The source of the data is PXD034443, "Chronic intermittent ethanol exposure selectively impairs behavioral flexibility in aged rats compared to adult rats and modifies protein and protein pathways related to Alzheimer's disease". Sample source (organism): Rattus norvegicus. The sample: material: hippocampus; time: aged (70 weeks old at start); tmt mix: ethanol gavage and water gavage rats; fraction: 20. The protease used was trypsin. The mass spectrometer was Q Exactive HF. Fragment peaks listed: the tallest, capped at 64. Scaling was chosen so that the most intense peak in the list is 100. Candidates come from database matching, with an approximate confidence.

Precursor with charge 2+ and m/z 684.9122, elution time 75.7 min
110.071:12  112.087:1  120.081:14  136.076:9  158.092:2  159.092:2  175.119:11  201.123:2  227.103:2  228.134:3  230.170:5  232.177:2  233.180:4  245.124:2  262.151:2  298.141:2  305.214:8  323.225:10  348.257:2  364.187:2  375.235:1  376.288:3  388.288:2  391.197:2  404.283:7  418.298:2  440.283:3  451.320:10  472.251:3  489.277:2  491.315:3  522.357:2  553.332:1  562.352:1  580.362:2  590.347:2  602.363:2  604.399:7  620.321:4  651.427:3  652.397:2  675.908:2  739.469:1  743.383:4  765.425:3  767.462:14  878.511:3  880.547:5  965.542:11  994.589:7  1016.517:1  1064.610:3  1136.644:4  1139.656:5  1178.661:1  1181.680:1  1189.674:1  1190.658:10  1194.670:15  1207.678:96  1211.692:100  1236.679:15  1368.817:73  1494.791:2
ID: [TMTpro]-VSLYLNLSR - 99%
Formula: C56[13C]7H106N14[15N]2O17; Calculated monoisotopic mass: 1367.8097 Da; Share of listed intensity explained: 34%; Cleavages seen: 8 of 8; Species: Rattus norvegicus; Order not fixed by the main ion series: none
Peak identities:
112.09 imm R-NH3
136.08 imm Y
158.09 y1-NH3
175.12 y1
245.12 y2-NH3
262.15 y2
305.21 cleaved tag
375.24 y3
376.29 a1
404.28 b1
472.25 y4-NH3
489.28 y4
491.32 b2
602.36 y5
604.40 b3
675.91 prec-H2O^2+
739.47 a4
765.43 y6
767.46 b4
878.51 y7
880.55 b5
965.54 y8
994.59 b6
1368.82 prec